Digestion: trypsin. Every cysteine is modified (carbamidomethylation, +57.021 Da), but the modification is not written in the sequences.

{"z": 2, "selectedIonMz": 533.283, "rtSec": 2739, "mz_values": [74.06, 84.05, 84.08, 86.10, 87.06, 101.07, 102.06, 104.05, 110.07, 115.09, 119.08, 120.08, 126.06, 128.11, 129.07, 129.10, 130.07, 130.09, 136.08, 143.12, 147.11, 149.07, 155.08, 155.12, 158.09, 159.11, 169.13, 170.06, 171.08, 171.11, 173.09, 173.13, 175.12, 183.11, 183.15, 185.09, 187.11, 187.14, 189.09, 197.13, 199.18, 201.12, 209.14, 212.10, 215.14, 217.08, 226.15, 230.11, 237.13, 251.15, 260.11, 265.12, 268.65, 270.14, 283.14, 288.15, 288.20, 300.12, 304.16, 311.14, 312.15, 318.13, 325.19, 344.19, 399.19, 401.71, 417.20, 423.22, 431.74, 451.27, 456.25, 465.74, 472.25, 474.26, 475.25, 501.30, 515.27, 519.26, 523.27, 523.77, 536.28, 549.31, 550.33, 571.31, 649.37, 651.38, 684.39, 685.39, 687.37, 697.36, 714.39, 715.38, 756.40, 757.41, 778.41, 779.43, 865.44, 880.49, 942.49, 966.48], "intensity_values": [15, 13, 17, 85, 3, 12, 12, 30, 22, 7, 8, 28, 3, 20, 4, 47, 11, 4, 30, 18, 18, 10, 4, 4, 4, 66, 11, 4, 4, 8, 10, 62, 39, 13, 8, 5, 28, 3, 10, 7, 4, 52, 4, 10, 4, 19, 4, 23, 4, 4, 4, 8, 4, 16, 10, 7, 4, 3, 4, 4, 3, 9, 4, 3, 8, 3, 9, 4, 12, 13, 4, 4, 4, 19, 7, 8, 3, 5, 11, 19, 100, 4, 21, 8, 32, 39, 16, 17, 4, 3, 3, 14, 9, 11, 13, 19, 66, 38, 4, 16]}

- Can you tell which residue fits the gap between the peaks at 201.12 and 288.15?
  The match is serine (S): gap 87.03, residue mass 87.03.

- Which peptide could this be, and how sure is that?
  VTSEIPYTR - 0.99

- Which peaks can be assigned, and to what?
  74.06 → Imm-T
84.05 → Imm-E-H2O
86.10 → Imm-L/I
102.06 → Imm-E
136.08 → Imm-Y
158.09 → y1-NH3
173.13 → a2
175.12 → y1
183.11 → b2-H2O
201.12 → b2
268.65 → y4++
270.14 → b3-H2O
288.15 → b3
300.12 → int TSE-H2O
318.13 → int TSE
325.19 → y5++
399.19 → b4-H2O
417.20 → b4
475.25 → int IPYT
519.26 → y4-NH3
536.28 → y4
649.37 → y5
778.41 → y6
865.44 → y7
966.48 → y8

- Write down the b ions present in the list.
  b2, b3 and b4.

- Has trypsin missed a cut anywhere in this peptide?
  No, none.

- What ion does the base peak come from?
  The peak at m/z 536.28 is y4: the last 4 residues (PYTR), charge 1+.